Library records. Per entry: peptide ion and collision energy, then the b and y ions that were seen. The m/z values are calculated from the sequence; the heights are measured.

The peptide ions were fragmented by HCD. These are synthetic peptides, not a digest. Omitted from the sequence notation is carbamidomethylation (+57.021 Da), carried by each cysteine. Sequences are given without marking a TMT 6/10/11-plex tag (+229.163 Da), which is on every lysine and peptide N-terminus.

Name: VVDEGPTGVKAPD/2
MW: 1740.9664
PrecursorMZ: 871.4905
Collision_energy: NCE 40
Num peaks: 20
231.10 12 y2
329.24 89 b1
428.31 29 b2
543.33 100 b3
659.39 25 y4
672.38 37 b4
720.93 49 b10^2
729.40 21 b5
756.45 15 b11^2
758.46 4 y5
815.48 12 y6
916.53 3 y7
927.50 11 b7
984.52 25 b8
1013.58 12 y8
1070.60 10 y9
1083.59 18 b9
1199.65 8 y10
1314.67 4 y11
1413.74 3 y12

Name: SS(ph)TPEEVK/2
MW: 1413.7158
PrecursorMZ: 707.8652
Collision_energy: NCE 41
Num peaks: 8
317.20 69 b1
376.28 100 y1
475.34 60 y2
484.20 10 b2
604.39 35 y3
733.43 8 y4
830.48 92 y5
931.53 18 y6

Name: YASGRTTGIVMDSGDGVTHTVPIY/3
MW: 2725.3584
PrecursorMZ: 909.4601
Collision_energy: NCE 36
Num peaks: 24
182.08 5 y1
295.17 10 y2
382.72 4 b5^2
392.22 34 y3
393.23 17 b1
464.27 5 b2
483.76 3 b7^2
491.29 6 y4
512.27 3 b8^2
551.30 4 b3
568.82 14 b9^2
618.35 22 b10^2
683.87 17 b11^2
741.38 86 b12^2
784.90 11 b13^2
813.41 10 b14^2
870.92 81 b15^2
899.44 100 b16^2
948.97 69 b17^2
999.49 61 b18^2
1068.02 7 b19^2
1136.63 4 b9
1235.69 4 b10
1481.76 2 b12

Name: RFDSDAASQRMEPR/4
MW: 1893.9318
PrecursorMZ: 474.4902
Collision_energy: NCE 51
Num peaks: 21
175.12 81 y1
193.64 17 b1^2
267.17 2 b2^2
272.17 100 y2
324.69 46 b3^2
368.20 5 b4^2
386.27 4 b1
401.21 4 y3
425.72 86 b5^2
452.23 2 y7^2
461.24 17 b6^2
496.75 7 b7^2
523.26 4 y9^2
532.25 12 y4
540.27 2 b8^2
604.30 6 b9^2
624.29 1 y11^2
648.37 3 b3
735.40 2 b4
850.43 8 b5
921.46 3 b6

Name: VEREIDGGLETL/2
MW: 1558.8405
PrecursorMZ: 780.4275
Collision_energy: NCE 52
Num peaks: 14
132.10 45 y1
233.15 25 y2
329.24 100 b1
458.28 81 b2
486.27 44 b6^2
514.78 14 b7^2
543.29 11 b8^2
614.38 12 b3
743.42 13 b4
817.43 6 y8
856.51 4 b5
971.54 15 b6
1028.56 4 b7
1085.58 4 b8

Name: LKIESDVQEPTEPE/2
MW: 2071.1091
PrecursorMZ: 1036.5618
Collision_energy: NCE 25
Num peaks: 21
148.06 3 y1
245.11 51 y2
343.25 1 b1
374.16 3 y3
572.26 44 y5
622.39 2 b7^2
686.42 9 b8^2
700.51 2 b2
701.30 5 y6
750.94 46 b9^2
799.46 7 b10^2
813.60 1 b3
829.36 1 y7
849.99 11 b11^2
914.51 100 b12^2
942.64 3 b4
963.04 3 b13^2
1144.70 5 b6
1243.77 4 b7
1371.82 5 b8
1500.87 12 b9

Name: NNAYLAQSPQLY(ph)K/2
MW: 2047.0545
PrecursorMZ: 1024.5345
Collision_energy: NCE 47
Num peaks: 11
344.21 50 b1
376.28 31 y1
458.26 86 b2
529.29 100 b3
619.31 11 y2
692.36 66 b4
732.39 7 y3
805.44 30 b5
876.48 16 b6
957.50 6 y5
1004.54 7 b7

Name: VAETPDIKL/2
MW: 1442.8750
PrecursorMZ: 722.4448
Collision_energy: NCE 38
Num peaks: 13
329.24 88 b1
400.28 48 b2
489.36 64 y2
529.32 76 b3
602.44 100 y3
630.37 65 b4
656.90 50 b8^2
814.52 79 y5
842.45 95 b6
915.57 36 y6
955.53 18 b7
1044.61 20 y7
1115.65 62 y8

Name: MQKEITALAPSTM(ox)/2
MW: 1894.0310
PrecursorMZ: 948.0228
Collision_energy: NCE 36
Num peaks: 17
166.05 25 y1
267.10 41 y2
354.13 10 y3
361.21 5 b1
451.19 79 y4
522.22 13 y5
595.35 40 b6^2
630.87 100 b7^2
687.41 86 b8^2
722.93 64 b9^2
846.53 9 b3
975.57 17 b4
1088.65 9 b5
1189.70 15 b6
1260.74 19 b7
1373.82 21 b8
1444.86 15 b9

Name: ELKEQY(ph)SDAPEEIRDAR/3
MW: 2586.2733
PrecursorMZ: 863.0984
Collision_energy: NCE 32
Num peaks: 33
175.12 10 y1
246.16 100 y2
315.69 4 y5^2
359.21 8 b1
361.18 8 y3
380.21 4 y6^2
415.28 3 b3^2
472.30 4 b2
479.80 8 b4^2
493.26 15 y8^2
517.28 2 y4
528.78 72 y9^2
543.83 6 b5^2
586.29 3 y10^2
629.80 3 y11^2
630.37 5 y5
665.35 2 b6^2
708.86 2 b7^2
759.41 3 y6
766.38 42 b8^2
801.89 11 b9^2
829.55 3 b3
914.94 4 b11^2
958.60 3 b4
979.46 5 b12^2
985.51 4 y8
1056.54 13 y9
1114.06 3 b14^2
1115.04 3 y16^2
1171.57 32 y10
1207.09 6 b16^2
1531.74 14 b8
1602.78 2 b9

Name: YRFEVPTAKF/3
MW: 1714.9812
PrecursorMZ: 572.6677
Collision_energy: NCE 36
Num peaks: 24
166.09 4 y1
275.17 14 b2^2
348.22 2 y4^2
348.71 5 b3^2
393.23 4 b1
396.74 18 y5^2
413.23 97 b4^2
462.76 17 b5^2
511.29 11 b6^2
523.34 28 y2
549.33 4 b2
561.81 15 b7^2
594.38 43 y3
597.33 10 b8^2
662.38 3 y9^2
695.43 49 y4
792.48 100 y5
825.45 41 b4
891.55 14 y6
924.51 20 b5
1020.59 3 y7
1122.61 5 b7
1167.66 5 y8
1193.65 10 b8